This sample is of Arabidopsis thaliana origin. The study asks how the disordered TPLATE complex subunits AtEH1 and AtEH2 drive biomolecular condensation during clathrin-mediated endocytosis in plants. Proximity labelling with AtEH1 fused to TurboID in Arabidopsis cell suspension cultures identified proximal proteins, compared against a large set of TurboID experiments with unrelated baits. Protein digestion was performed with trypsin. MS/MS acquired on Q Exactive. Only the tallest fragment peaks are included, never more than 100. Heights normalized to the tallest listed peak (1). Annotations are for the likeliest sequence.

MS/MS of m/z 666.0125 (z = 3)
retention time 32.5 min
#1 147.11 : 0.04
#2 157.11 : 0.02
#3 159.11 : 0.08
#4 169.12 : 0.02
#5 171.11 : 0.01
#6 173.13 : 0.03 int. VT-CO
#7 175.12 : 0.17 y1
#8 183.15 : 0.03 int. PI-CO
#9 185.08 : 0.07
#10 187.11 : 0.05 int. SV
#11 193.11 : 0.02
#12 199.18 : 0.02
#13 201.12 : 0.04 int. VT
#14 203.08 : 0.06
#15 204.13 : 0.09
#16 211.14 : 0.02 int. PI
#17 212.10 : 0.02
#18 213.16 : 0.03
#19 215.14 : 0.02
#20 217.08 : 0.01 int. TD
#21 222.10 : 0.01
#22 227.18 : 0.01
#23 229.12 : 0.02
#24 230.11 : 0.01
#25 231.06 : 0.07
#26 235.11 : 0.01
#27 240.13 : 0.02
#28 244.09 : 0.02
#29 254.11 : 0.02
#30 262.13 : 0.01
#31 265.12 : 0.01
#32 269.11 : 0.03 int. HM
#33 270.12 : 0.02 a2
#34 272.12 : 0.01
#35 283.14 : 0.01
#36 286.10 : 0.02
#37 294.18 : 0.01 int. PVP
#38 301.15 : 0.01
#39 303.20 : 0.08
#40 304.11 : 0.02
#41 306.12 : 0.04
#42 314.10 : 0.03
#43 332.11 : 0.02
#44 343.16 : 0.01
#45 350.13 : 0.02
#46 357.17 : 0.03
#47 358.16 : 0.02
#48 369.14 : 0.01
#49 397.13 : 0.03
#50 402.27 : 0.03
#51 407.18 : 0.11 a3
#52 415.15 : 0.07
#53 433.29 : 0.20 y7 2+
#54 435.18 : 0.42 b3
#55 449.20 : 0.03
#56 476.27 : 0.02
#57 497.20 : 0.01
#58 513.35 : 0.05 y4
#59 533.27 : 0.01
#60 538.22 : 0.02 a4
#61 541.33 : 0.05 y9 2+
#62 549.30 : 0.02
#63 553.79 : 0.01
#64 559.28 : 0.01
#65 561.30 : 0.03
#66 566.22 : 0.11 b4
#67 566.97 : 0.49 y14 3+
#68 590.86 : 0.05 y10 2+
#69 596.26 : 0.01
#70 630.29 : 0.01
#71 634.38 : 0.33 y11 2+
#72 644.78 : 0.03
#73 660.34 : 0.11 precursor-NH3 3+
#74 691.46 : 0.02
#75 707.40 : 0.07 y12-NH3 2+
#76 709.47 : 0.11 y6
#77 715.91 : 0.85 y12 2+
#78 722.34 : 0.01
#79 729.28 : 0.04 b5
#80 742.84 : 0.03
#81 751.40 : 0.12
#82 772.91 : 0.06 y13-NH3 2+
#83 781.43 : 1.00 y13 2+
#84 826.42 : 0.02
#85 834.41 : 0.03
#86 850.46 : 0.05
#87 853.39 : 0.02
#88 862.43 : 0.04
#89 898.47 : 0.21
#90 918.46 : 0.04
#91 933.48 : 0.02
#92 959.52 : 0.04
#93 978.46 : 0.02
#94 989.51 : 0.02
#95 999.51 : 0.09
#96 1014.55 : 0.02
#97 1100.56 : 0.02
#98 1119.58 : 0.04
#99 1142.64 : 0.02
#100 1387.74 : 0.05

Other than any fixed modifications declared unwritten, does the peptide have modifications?
Yes, report cyclisation to pyroglutamate on the N-terminus.

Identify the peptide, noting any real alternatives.
(-17.03)-QWHMYSVTDRPVPIKR
Assignment confidence: 0.99